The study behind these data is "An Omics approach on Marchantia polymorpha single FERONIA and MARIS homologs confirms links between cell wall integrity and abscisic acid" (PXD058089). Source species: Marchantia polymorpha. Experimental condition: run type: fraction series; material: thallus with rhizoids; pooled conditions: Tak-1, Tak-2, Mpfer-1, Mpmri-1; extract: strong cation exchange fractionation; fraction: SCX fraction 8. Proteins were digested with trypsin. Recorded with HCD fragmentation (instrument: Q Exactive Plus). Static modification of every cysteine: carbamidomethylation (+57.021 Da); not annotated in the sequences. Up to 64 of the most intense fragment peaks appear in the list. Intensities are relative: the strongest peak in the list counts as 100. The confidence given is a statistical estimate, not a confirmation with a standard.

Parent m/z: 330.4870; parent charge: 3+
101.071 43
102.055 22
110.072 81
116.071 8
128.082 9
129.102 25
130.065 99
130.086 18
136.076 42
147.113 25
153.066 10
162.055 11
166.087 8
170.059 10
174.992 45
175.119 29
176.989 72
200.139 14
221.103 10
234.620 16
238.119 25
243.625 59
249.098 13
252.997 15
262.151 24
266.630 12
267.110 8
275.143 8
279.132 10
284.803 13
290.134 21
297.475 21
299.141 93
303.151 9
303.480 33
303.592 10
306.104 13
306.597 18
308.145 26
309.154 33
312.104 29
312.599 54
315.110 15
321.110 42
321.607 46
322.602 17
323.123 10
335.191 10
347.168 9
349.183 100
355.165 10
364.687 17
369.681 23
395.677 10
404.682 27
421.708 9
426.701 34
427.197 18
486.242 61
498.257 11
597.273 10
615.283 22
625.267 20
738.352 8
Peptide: M[+15.9949]NLEHSSR (99%)
PTMs: oxidation on M1
Theoretical neutral mass: 988.4396 Da
Explained intensity: 36%
Bond coverage: 7 of 7
Peak assignments: 175.119 = y1, 262.151 = y2, 349.183 = y3, 486.242 = y4, 243.625 = y4^2, 615.283 = y5, 308.145 = y5^2, 364.687 = y6^2, 421.708 = y7^2, 166.087 = y3-H2O^2, 234.620 = y4-H2O^2, 597.273 = y5-H2O, 299.141 = y5-H2O^2, 309.154 = p-CH4SO^3, 102.055 = immonium E, 110.072 = immonium H